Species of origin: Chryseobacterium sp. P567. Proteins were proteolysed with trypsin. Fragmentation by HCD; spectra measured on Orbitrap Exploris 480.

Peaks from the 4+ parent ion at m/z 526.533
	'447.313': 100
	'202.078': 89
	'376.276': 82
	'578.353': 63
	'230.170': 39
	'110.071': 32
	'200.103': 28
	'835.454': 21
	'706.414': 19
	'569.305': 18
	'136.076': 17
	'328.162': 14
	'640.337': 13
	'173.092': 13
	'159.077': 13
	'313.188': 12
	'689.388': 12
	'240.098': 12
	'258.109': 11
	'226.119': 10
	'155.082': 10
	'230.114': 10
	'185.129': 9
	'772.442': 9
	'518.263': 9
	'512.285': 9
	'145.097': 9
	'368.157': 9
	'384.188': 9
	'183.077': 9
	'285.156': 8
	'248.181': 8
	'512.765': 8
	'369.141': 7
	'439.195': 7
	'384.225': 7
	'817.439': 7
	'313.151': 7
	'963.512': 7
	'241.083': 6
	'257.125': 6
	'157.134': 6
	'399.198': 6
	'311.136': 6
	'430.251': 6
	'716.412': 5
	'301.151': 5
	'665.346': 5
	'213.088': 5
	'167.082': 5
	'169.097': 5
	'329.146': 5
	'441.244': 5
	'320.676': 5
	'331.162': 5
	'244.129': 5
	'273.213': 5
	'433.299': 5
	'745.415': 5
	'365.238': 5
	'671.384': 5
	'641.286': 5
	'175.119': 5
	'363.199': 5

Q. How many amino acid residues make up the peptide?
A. 19 residues.

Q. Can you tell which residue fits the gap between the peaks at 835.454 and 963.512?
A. The gap is 128.058, which matches glutamine (Q), residue mass 128.059.

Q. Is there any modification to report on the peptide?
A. Yes; a TMT 6/10/11-plex tag on K19.

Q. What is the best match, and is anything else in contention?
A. {"IAQAQGAVSAATAQEQMAK[TMT6plex]": "near certain"}

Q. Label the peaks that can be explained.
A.
m/z 145.097: internal AT-CO
m/z 155.082: internal AT-H2O
m/z 157.134: a(2)
m/z 159.077: internal SA
m/z 173.092: internal AT
m/z 185.129: b(2)
m/z 200.103: internal AQ
m/z 226.119: internal AAT-H2O
m/z 230.114: internal SAA
m/z 230.170: tag ion
m/z 240.098: internal QE-H2O
m/z 244.129: internal AAT
m/z 257.125: internal AQG
m/z 258.109: internal QE
m/z 301.151: internal TAQ
m/z 311.136: internal AQE-H2O
m/z 313.188: b(3)
m/z 328.162: internal QAQ
m/z 329.146: internal AQE
m/z 331.162: internal SAAT
m/z 376.276: y(1)
m/z 384.225: b(4)
m/z 399.198: internal AQAQ
m/z 447.313: y(2)
m/z 512.285: b(5)
m/z 569.305: b(6)
m/z 578.353: y(3)
m/z 640.337: b(7)
m/z 689.388: y(4)-NH3
m/z 706.414: y(4)
m/z 817.439: y(5)-H2O
m/z 835.454: y(5)
m/z 963.512: y(6)

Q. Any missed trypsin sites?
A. No, none.

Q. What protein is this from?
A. Biotin/lipoyl-binding protein (EU348_02920, A0A411DIS1, Chryseobacterium indologenes), residues 76 to 94.

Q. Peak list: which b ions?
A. b2, b3, b4, b5, b6 and b7.

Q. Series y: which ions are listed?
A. y1, y2, y3, y4, y5 and y6.